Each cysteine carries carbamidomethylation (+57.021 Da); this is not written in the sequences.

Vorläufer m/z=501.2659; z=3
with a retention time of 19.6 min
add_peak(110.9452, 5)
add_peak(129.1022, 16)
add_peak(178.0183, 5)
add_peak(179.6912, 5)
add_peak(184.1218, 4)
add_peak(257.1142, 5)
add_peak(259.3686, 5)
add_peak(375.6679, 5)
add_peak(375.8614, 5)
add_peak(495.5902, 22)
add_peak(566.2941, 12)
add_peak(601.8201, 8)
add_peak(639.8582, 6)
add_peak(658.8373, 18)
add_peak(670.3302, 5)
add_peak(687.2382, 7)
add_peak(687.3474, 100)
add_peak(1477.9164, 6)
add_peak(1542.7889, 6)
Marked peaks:
687.3474  b7
495.5902  p-17^3
658.8373  y11^2
566.2941  y9^2
601.8201  y10^2
Putative peptide: KGNATQSRNELQR (prob. 90%)
Modified residues: none
Precursor mass error: +0.1 ppm
Matched intensity: 65%
Backbone bonds with an ion: 4 of 12
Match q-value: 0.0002
Order not shown by the fragments: K1-G2, T5-S7, R8-R13

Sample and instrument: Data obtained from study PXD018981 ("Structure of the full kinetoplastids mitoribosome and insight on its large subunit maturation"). Organisms in this study: Leishmania tarentolae and Trypanosoma cruzi cruzi. The sample was digested using trypsin. Data were collected on Q Exactive.